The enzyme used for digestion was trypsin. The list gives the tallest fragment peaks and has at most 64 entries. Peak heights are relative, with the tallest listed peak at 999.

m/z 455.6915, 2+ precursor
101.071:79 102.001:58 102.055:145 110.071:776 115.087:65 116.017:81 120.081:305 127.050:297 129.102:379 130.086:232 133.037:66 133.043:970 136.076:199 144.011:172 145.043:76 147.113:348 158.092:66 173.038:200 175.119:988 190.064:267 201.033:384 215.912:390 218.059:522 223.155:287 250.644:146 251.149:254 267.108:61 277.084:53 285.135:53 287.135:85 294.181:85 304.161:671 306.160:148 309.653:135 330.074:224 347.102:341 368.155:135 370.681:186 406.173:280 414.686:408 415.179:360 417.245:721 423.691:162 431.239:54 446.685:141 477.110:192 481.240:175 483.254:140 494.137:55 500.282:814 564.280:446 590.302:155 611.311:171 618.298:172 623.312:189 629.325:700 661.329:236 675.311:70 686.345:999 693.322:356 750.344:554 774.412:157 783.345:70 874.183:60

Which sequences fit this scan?
C[+57.0215]GEM[+15.9949]IER
Certainty: confident

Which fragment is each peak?
102.055: imm(E); 133.043: a1; 158.092: y1-17; 175.119: y1; 190.064: a2; 218.059: b2; 287.135: y2-17; 304.161: y2; 347.102: b3; 417.245: y3; 423.691: parent-64^2+; 446.685: parent-18^2+; 494.137: b4; 500.282: y4-64; 564.280: y4; 629.325: y5-64; 675.311: y5-18; 686.345: y6-64; 693.322: y5; 750.344: y6

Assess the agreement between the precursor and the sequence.
Error 0.0 ppm vs. calculated m/z 455.6915.

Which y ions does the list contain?
y1, y2, y3, y4, y5 and y6.